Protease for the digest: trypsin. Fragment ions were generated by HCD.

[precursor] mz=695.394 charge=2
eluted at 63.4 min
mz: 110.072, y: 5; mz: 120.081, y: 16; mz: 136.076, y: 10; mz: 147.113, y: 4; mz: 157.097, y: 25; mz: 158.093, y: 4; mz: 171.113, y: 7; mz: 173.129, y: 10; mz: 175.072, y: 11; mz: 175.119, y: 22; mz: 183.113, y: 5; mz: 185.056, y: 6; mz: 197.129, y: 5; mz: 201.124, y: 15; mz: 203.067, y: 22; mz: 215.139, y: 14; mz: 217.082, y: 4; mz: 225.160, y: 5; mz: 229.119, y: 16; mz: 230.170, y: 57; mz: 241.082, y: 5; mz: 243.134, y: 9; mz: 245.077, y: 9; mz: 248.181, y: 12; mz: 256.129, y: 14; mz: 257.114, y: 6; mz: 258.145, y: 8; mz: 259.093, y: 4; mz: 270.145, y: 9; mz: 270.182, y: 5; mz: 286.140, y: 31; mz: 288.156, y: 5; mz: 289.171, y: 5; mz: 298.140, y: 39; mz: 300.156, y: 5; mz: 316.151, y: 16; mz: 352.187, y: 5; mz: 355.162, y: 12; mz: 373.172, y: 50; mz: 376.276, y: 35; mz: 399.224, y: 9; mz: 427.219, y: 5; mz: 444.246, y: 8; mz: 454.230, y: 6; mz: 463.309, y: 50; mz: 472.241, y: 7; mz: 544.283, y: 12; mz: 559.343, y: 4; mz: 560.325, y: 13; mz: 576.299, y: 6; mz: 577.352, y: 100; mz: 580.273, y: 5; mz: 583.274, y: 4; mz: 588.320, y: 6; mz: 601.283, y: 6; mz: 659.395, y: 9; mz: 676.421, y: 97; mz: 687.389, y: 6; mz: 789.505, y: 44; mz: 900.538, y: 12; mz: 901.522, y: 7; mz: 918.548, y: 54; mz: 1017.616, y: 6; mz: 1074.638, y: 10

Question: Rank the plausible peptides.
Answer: DSLGVEIVNSK(+229.16), 99%

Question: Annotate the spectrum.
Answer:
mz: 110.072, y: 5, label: ?; mz: 120.081, y: 16, label: ?; mz: 136.076, y: 10, label: ?; mz: 147.113, y: 4, label: ?; mz: 157.097, y: 25, label: int GV; mz: 158.093, y: 4, label: ?; mz: 171.113, y: 7, label: int LG; mz: 173.129, y: 10, label: int SL-CO; mz: 175.072, y: 11, label: a2; mz: 175.119, y: 22, label: ?; mz: 183.113, y: 5, label: int SL-H2O; mz: 185.056, y: 6, label: b2-H2O; mz: 197.129, y: 5, label: ?; mz: 201.124, y: 15, label: int SL; mz: 203.067, y: 22, label: b2; mz: 215.139, y: 14, label: int EI-CO; mz: 217.082, y: 4, label: ?; mz: 225.160, y: 5, label: ?; mz: 229.119, y: 16, label: int VE; mz: 230.170, y: 57, label: tag ion; mz: 241.082, y: 5, label: ?; mz: 243.134, y: 9, label: int EI; mz: 245.077, y: 9, label: ?; mz: 248.181, y: 12, label: ?; mz: 256.129, y: 14, label: ?; mz: 257.114, y: 6, label: ?; mz: 258.145, y: 8, label: int SLG; mz: 259.093, y: 4, label: ?; mz: 270.145, y: 9, label: ?; mz: 270.182, y: 5, label: int LGV; mz: 286.140, y: 31, label: int GVE; mz: 288.156, y: 5, label: a3; mz: 289.171, y: 5, label: ?; mz: 298.140, y: 39, label: b3-H2O; mz: 300.156, y: 5, label: ?; mz: 316.151, y: 16, label: b3; mz: 352.187, y: 5, label: ?; mz: 355.162, y: 12, label: b4-H2O; mz: 373.172, y: 50, label: b4; mz: 376.276, y: 35, label: y1; mz: 399.224, y: 9, label: int LGVE; mz: 427.219, y: 5, label: ?; mz: 444.246, y: 8, label: a5; mz: 454.230, y: 6, label: b5-H2O; mz: 463.309, y: 50, label: y2; mz: 472.241, y: 7, label: b5; mz: 544.283, y: 12, label: ?; mz: 559.343, y: 4, label: y3-H2O; mz: 560.325, y: 13, label: y3-NH3; mz: 576.299, y: 6, label: ?; mz: 577.352, y: 100, label: y3; mz: 580.273, y: 5, label: ?; mz: 583.274, y: 4, label: b6-H2O; mz: 588.320, y: 6, label: ?; mz: 601.283, y: 6, label: b6; mz: 659.395, y: 9, label: y4-NH3; mz: 676.421, y: 97, label: y4; mz: 687.389, y: 6, label: ?; mz: 789.505, y: 44, label: y5; mz: 900.538, y: 12, label: y6-H2O; mz: 901.522, y: 7, label: y6-NH3; mz: 918.548, y: 54, label: y6; mz: 1017.616, y: 6, label: y7; mz: 1074.638, y: 10, label: y8

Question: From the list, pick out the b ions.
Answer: b2, b3, b4, b5 and b6.

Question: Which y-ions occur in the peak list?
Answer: y1, y2, y3, y4, y5, y6, y7 and y8.

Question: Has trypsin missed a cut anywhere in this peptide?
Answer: None present.

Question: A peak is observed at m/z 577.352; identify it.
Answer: It is y3 at m/z 577.352: the last 3 residues (NSK), charge 1+.